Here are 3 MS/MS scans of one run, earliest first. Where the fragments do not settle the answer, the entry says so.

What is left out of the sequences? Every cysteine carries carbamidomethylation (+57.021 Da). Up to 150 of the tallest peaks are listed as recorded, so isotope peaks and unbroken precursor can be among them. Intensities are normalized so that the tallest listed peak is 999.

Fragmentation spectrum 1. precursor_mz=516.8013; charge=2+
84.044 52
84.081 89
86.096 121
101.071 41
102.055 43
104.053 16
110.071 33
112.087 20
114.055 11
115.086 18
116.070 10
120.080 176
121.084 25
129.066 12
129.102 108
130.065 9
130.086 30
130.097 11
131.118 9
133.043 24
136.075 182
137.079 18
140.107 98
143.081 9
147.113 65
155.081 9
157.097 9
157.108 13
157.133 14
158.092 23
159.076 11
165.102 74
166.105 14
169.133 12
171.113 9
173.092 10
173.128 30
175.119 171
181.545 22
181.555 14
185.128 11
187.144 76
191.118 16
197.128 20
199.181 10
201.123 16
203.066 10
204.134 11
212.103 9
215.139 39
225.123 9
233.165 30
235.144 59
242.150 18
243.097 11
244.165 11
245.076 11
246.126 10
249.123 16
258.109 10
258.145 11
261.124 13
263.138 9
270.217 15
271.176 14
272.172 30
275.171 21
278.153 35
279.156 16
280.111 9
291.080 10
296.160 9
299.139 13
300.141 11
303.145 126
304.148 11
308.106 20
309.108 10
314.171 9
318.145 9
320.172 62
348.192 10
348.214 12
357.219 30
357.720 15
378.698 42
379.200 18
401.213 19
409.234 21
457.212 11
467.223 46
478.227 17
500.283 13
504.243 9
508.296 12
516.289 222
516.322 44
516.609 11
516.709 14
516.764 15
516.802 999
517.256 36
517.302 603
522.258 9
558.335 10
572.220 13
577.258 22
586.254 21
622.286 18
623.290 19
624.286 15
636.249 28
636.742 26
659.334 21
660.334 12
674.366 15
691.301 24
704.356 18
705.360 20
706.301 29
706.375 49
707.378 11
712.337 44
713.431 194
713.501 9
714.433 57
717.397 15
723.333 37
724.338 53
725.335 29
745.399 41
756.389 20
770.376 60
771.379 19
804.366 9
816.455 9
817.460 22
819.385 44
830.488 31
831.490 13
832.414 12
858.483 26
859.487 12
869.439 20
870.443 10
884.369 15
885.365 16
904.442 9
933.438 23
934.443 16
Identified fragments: 175.119 (y1 +R) | 674.366 (b5) | 745.399 (b6 +A) | 858.483 (b7 +L) | 157.108 (y1-H2O) | 158.092 (y1-NH3) | 271.176 (y2-NH3) | 157.133 (a1) | 830.488 (a7) | 508.296 (prec-NH3++) | 516.802 (prec++) | 86.096 (immonium L/I) | 112.087 (immonium R-NH3) | 120.080 (immonium F) | 121.084 (immonium F isotope) | 517.302 (prec++ isotope) | 831.490 (a7 isotope) | 859.487 (b7 isotope)
Hits:
#1 K(+56.03)DFRAALR, very weak
#2 YRPGTVALR, very weak
More than one sequence is compatible with the scan.
Observed mass: 1031.588 Da

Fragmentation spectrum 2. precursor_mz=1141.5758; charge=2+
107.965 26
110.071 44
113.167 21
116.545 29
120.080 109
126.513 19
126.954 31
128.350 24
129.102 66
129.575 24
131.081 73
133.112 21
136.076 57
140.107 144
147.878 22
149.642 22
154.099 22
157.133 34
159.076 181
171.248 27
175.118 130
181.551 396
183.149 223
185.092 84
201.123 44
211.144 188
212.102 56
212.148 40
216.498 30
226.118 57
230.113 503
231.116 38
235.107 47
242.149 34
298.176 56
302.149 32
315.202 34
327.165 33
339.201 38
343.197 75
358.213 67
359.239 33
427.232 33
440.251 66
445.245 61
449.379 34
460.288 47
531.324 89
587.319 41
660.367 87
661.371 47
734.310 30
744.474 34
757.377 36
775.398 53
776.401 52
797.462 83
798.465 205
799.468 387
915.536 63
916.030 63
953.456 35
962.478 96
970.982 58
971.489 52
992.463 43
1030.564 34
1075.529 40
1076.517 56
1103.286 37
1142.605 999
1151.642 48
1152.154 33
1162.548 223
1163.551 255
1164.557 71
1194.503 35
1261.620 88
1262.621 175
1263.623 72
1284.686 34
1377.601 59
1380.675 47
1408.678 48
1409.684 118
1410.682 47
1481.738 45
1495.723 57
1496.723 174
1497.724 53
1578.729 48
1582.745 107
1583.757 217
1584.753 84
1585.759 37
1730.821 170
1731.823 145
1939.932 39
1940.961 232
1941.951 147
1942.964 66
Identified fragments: 175.118 (y1 +R) | 359.239 (y2 +K(+56.03)) | 460.288 (y3 +T) | 531.324 (y4 +A) | 660.367 (y5 +E) | 775.398 (y6 +D) | 1075.529 (y8 +NW) | 1162.548 (y9 +S) | 1261.620 (y10 +V) | 1408.678 (y11 +F) | 1495.723 (y12 +S) | 1582.745 (y13 +S) | 1939.932 (y16 +PIF) | 159.076 (b2 +SA) | 230.113 (b3 +A) | 343.197 (b4 +L) | 440.251 (b5 +P) | 757.377 (y6-H2O) | 212.102 (b3-H2O) | 131.081 (a2) | 315.202 (a4) | 358.213 (int PIF) | 445.245 (int PIFS) | 120.080 (immonium F) | 231.116 (b3 isotope) | 661.371 (y5 isotope) | 776.401 (y6 isotope) | 1163.551 (y9 isotope) | 1164.557 (y9 2nd isotope)
Hits:
#1 SAALPIFSSFVSNWDEATK(+56.03)R, strong
Explained intensity: 30% | Source protein: Ribosomal L1 domain-containing protein 1 (RSL1D1, O76021) | Location: 258-277 | Observed mass: 2281.137 Da

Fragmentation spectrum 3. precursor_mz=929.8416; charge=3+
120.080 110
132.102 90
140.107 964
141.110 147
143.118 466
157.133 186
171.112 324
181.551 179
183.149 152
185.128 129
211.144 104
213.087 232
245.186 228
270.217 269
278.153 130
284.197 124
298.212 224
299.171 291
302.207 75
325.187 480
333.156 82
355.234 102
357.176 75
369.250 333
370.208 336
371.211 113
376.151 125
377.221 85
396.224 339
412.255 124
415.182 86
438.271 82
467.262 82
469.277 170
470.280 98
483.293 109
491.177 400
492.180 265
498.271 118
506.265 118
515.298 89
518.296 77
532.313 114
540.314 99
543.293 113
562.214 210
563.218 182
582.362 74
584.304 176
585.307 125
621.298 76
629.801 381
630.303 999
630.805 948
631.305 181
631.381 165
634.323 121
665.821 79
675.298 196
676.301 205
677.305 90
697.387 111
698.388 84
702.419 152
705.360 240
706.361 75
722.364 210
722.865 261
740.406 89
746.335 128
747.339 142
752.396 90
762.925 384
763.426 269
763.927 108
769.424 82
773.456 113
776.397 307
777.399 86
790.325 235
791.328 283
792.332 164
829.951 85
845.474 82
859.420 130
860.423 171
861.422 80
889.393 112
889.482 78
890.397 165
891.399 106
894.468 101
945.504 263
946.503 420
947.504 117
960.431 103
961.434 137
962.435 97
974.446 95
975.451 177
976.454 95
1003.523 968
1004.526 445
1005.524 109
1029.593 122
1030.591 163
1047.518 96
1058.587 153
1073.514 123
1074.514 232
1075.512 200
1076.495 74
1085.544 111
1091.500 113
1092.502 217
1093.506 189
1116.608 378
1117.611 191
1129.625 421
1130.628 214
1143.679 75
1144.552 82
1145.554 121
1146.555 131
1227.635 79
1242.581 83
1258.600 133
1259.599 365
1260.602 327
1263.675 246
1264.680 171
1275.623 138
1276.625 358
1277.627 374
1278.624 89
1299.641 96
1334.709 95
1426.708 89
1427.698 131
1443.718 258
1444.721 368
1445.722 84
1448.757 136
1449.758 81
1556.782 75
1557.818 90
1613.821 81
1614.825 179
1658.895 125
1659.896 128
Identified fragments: 278.153 (y2 +MK) | 377.221 (y3 +V) | 506.265 (y4 +E) | 634.323 (y5 +Q) | 705.360 (y6 +A) | 776.397 (y7 +A) | 889.482 (y8 +L) | 946.503 (y9 +G) | 1003.523 (y10 +G) | 1116.608 (y11 +I) | 1263.675 (y12 +F) | 1334.709 (y13 +A) | 1448.757 (y14 +N) | 1658.895 (y16 +PI) | 829.951 (y16++) | 298.212 (b2 +K(+56.03)L) | 369.250 (b3 +A) | 185.128 (b3++) | 532.313 (b4 +Y) | 631.381 (b5 +V) | 702.419 (b6 +A) | 773.456 (b7 +A) | 945.504 (b9 +GD) | 1058.587 (b10 +L) | 1129.625 (b11 +A) | 762.925 (b15++) | 157.133 (a1) | 270.217 (a2) | 1030.591 (a10) | 299.171 (int INA) | 325.187 (int PIN) | 333.156 (int NAF) | 357.176 (int QEV) | 396.224 (int APIN) | 543.293 (int PINAF) | 120.080 (immonium F) | 706.361 (y6 isotope) | 763.426 (b15++ isotope) | 763.927 (b15++ 2nd isotope) | 777.399 (y7 isotope) | 947.504 (y9 isotope) | 1004.526 (y10 isotope) | 1005.524 (y10 2nd isotope) | 1117.611 (y11 isotope) | 1130.628 (b11 isotope) | 1264.680 (y12 isotope) | 1449.758 (y14 isotope) | 1659.896 (y16 isotope)
Hits:
#1 K(+56.03)LAYVAAGDLAPINAFIGGLAAQEVMK, moderate
#2 (+56.03)-KLAYVAAGDLAPINAFIGGLAAQEVMK, very weak
Same sequence; the site is what is uncertain.
Source protein: Ubiquitin-like modifier-activating enzyme 1 (UBA1, P22314) | Location: 385-411 | Observed mass: 2786.503 Da

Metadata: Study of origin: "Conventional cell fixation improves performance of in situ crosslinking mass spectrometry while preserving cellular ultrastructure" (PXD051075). Species in the dataset: Escherichia coli and Homo sapiens. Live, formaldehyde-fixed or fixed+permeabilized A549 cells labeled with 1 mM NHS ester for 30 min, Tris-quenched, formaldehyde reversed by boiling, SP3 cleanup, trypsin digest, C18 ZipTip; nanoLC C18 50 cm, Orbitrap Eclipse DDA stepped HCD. Proteins were subjected to digestion with trypsin. Fragmentation by HCD; spectra measured on Orbitrap Eclipse.